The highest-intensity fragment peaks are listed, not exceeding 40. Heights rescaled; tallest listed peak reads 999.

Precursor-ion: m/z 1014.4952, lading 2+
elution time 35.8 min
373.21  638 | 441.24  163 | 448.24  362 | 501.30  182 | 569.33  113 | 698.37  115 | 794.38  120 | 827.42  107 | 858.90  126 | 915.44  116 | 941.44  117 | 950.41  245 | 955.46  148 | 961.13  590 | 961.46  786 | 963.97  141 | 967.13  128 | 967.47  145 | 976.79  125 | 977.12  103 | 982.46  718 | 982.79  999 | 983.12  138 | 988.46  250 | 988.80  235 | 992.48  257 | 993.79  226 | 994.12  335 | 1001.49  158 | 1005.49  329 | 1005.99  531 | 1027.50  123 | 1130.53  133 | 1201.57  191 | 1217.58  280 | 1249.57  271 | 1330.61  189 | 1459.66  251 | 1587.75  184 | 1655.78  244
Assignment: TPLEKEEAENQEEKPEK
Match confidence: near certain, 99%
Other candidates: none
Formula: C85H138N22O35
Backbone bonds with an ion: 12 of 16
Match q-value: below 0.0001
Protein match: Chromodomain-helicase-DNA-binding protein 3 (CHD3, Q12873)
Residues: 1569-1585
Taxon: Homo sapiens
Peak labels: 373.21 [y3], 1005.99 [parent-NH3++], 1005.49 [parent-H2O++], 1459.66 [y12], 1655.78 [b14], 1201.57 [y10], 1330.61 [y11], 1587.75 [y13], 501.30 [y4], 441.24 [b4], 1001.49 [y8], 955.46 [y16-NH3++], 963.97 [y16++], 1130.53 [y9], 858.90 [y14++], 1027.50 [b9], 794.38 [y13++], 941.44 [b16++], 915.44 [y15++], 698.37 [b6], 569.33 [b5], 827.42 [b7]

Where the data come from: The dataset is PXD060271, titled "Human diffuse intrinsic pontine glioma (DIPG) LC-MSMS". organism=Homo sapiens. Recorded for this sample: material: cells; extract: anti-Flag immunoprecipitation. Peptides were generated by digestion with trypsin. MS2 spectra: HCD, acquired on Q Exactive HF.